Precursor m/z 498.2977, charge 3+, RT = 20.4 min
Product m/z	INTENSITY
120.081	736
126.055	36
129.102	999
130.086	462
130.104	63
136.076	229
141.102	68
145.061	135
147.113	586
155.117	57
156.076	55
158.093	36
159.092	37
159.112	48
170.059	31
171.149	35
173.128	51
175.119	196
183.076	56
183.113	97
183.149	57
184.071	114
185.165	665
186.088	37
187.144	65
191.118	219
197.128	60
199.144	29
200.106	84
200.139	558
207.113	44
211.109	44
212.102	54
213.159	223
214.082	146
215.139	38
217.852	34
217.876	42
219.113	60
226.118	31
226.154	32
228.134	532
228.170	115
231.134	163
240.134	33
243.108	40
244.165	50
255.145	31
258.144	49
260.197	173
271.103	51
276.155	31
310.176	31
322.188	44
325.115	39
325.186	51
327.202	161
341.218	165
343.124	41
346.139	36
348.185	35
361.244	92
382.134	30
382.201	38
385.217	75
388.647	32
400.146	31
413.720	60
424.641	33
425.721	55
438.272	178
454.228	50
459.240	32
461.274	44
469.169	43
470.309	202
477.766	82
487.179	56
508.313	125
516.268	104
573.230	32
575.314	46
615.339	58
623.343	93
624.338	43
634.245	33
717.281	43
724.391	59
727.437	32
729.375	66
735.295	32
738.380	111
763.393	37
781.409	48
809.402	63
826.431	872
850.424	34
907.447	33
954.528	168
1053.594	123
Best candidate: VLNIVKPNVGHFR, probability 0.99
Formula: C69H113N21O16; Theoretical neutral mass: 1491.8674 Da; Error: +2.6 ppm; Cleavages seen: 11 of 12; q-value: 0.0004; Protein match: Phosphatidate cytidylyltransferase, mitochondrial (Tamm41, Q3TUH1); Protein's organism: Mus musculus; Measured neutral mass: 1491.871 Da; Order not shown by the fragments: V1-L2
Peaks accounted for: 175.119 y(1); 322.188 y(2); 459.240 y(3); 516.268 y(4); 615.339 y(5); 729.375 y(6); 826.431 y(7); 413.720 y(7)^2; 954.528 y(8); 477.766 y(8)^2; 1053.594 y(9); 213.159 b(2); 327.202 b(3); 158.093 y(1)-NH3; 809.402 y(7)-NH3; 310.176 b(3)-NH3; 185.165 a(2); 341.218 int(LNI); 120.081 imm. F

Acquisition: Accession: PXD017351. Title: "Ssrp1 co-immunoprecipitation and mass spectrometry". Taxon: Mus musculus. The sample: strain: E14 embryonic stem cells; material: cells; treatment: control: 3HA tag only (empty pCAG-3HA); extract: anti-HA immunoprecipitation. Proteolytic enzyme: trypsin. Instrument and fragmentation method: Q Exactive, HCD.